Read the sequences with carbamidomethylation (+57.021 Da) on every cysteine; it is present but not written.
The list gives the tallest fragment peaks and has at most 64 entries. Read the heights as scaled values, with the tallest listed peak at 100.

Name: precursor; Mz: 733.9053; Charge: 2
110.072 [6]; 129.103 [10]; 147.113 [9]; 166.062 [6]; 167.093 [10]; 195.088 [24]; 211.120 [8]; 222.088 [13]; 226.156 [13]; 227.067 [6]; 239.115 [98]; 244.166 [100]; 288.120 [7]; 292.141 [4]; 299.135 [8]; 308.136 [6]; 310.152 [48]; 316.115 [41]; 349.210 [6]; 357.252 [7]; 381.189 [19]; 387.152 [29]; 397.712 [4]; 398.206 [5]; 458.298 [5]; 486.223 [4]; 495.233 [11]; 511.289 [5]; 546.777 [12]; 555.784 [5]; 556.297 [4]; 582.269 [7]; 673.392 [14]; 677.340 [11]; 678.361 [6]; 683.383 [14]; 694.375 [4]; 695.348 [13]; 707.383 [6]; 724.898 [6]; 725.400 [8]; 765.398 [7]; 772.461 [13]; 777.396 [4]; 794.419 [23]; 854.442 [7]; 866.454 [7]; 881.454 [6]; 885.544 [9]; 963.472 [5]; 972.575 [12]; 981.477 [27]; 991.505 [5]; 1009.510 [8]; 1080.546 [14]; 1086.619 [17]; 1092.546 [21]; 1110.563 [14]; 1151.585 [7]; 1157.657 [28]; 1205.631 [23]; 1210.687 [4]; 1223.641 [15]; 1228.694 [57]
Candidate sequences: {"THAANSIVSQTIPK": "99%"}
Modified residues: none
Calculated mass: 1465.7889 Da
Protein: Coiled-coil domain-containing protein 91 (CCDC91, Q7Z6B0)
Residues: 74-87
Taxon: Homo sapiens
Measured neutral mass: 1465.796 Da
Labelled peaks:
110.072 [6] Imm-H; 129.103 [10] y(1)-H2O; 147.113 [9] y(1); 166.062 [6] unknown; 167.093 [10] unknown; 195.088 [24] unknown; 211.120 [8] a(2); 222.088 [13] unknown; 226.156 [13] y(2)-H2O; 227.067 [6] unknown; 239.115 [98] b(2); 244.166 [100] y(2); 288.120 [7] unknown; 292.141 [4] b(3)-H2O; 299.135 [8] unknown; 308.136 [6] unknown; 310.152 [48] b(3); 316.115 [41] unknown; 349.210 [6] unknown; 357.252 [7] y(3); 381.189 [19] b(4); 387.152 [29] unknown; 397.712 [4] b(8)++; 398.206 [5] unknown; 458.298 [5] y(4); 486.223 [4] unknown; 495.233 [11] b(5); 511.289 [5] unknown; 546.777 [12] b(11)-H2O++; 555.784 [5] b(11)++; 556.297 [4] unknown; 582.269 [7] b(6); 673.392 [14] y(6); 677.340 [11] b(7)-H2O; 678.361 [6] unknown; 683.383 [14] y(13)++; 694.375 [4] unknown; 695.348 [13] b(7); 707.383 [6] unknown; 724.898 [6] p-H2O++; 725.400 [8] p-H2O++ M+1; 765.398 [7] unknown; 772.461 [13] y(7); 777.396 [4] b(8)-NH3; 794.419 [23] b(8); 854.442 [7] unknown; 866.454 [7] unknown; 881.454 [6] b(9); 885.544 [9] y(8); 963.472 [5] unknown; 972.575 [12] y(9); 981.477 [27] unknown; 991.505 [5] b(10)-H2O; 1009.510 [8] b(10); 1080.546 [14] unknown; 1086.619 [17] y(10); 1092.546 [21] b(11)-H2O; 1110.563 [14] b(11); 1151.585 [7] unknown; 1157.657 [28] y(11); 1205.631 [23] b(12)-H2O; 1210.687 [4] y(12)-H2O; 1223.641 [15] b(12); 1228.694 [57] y(12)

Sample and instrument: The sample analysed here came from Homo sapiens. Which fragmentation method? HCD.